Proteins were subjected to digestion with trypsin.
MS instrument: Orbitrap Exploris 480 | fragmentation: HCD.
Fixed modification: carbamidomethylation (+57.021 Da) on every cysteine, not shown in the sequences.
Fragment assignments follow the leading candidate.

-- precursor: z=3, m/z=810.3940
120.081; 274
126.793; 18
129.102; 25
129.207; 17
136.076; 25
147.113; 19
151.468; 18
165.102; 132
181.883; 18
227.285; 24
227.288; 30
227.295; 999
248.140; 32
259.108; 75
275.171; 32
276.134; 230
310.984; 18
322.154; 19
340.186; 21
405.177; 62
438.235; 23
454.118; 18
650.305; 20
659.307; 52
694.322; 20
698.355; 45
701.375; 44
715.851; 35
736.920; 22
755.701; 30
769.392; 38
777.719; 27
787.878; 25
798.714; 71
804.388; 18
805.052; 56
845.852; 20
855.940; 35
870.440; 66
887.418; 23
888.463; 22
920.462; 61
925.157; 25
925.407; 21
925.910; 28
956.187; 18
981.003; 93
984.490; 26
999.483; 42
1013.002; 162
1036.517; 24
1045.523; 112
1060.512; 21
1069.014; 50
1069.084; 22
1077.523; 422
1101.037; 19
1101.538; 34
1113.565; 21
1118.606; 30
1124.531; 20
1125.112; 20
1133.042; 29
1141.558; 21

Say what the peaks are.
147.113: y1 | 275.171: y3 | 438.235: y4 | 698.355: y6 | 769.392: y7 | 870.440: y8 | 999.483: y9 | 855.940: y15^2 | 920.462: y16^2 | 984.490: y17^2 | 1013.002: y18^2 | 1077.523: y19^2 | 1141.558: y20^2 | 276.134: b2 | 405.177: b3 | 659.307: b11^2 | 715.851: b12^2 | 129.102: y1-H2O | 888.463: y16-CH4SO^2 | 981.003: y18-CH4SO^2 | 1045.523: y19-CH4SO^2 | 259.108: b2-NH3 | 650.305: b11-H2O^2 | 248.140: a2 | 804.388: p-H2O^3 | 120.081: imm F | 136.076: imm Y

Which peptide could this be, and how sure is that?
FQEGQEEERLALETALM(ox)YGAK
P(correct): 0.99

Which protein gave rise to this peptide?
Coagulation factor XIII A chain (F13A1, P00488), residues 484 to 504.

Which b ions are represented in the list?
b2, b3, b11 and b12.

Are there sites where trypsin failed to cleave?
Cleavage did not occur after R9; the total is 1.

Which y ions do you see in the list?
y1, y3, y4, y6, y7, y8, y9, y15, y16, y17, y18, y19 and y20.